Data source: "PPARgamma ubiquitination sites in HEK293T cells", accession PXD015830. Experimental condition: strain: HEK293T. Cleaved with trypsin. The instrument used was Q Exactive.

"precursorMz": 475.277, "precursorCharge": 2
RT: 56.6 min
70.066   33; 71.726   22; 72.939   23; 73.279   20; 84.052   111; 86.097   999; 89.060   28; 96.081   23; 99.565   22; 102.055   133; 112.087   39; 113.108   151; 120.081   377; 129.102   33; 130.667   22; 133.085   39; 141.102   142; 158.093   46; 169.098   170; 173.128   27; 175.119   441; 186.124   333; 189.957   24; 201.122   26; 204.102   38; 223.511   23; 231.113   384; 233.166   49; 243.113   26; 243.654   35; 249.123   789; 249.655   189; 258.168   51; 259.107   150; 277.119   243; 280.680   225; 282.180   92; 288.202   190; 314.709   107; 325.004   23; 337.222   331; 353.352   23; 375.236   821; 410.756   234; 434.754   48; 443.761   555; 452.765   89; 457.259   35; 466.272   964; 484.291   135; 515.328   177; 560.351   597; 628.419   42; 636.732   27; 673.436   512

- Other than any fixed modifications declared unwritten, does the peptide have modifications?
  Yes: carbamidomethylation on K4.

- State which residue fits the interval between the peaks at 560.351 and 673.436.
  For a gap of 113.085, the match is leucine or isoleucine (L/I), with residue mass 113.084.

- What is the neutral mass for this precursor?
  The value is 948.539 Da, the product of (m/z − 1.00728) and 2.

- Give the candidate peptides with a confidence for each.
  {"EFLK[Carbamidomethyl]SLR": "90%"}

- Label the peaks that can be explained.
  - immonium L/I, 86.097
- precursor-H2O++, 466.272
- y3+, 375.236
- a2+, 249.123
- y4+, 560.351
- y5+, 673.436
- y1+, 175.119
- immonium F, 120.081
- y5++, 337.222
- b2+, 277.119
- y6++, 410.756
- y4++, 280.680
- y2+, 288.202
- b2-H2O+, 259.107
- a1+, 102.055
- y1-NH3+, 158.093
- immonium R-NH3, 112.087
- internal SL-CO, 173.128
- internal SL, 201.122

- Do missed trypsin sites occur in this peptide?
  None.

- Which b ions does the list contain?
  b2.